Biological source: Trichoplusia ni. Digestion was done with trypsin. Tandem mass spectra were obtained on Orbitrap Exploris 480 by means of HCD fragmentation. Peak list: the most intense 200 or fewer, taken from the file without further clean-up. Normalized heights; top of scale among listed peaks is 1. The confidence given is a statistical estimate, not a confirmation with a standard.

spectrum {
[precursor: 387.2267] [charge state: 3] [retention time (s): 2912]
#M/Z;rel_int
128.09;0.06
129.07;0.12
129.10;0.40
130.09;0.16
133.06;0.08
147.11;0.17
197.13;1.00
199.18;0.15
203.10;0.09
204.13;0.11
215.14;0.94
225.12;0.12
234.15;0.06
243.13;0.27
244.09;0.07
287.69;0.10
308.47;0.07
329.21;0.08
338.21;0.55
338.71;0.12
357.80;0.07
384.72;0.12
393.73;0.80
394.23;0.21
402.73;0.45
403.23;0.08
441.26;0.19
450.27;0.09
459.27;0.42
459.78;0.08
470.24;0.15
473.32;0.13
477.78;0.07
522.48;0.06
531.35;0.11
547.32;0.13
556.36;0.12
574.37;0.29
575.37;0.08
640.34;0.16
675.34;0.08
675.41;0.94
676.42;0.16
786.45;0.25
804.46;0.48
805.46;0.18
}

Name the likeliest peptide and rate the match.
ELLETTRLGK
Reliability: very strong
Other candidates: -

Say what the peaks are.
215.14 a2; 675.41 y6; 393.73 y7-H2O^2; 338.21 y6^2; 804.46 y7; 402.73 y7^2; 459.27 y8^2; 129.10 y1-H2O; 574.37 y5; 243.13 b2; 786.45 y7-H2O; 394.23 y7-H2O^2 M+1; 805.46 y7 M+1; 147.11 y1; 676.42 y6 M+1; 130.09 y1-NH3; 473.32 y4; 556.36 y5-H2O; 225.12 b2-H2O; 338.71 y6^2 M+1; 204.13 y2; 287.69 y5^2; 450.27 y8-H2O^2; 203.10 internal-TT; 403.23 y7^2 M+1; 459.78 y8^2 M+1; 575.37 y5 M+1; 329.21 y6-H2O^2

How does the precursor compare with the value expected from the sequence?
From the calculated m/z, 387.2276, an error of -2.2 ppm follows.

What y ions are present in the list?
y1, y2, y4, y5, y6, y7 and y8.

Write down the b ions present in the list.
b2.

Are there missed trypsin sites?
No cut occurred after R7, so the count is 1.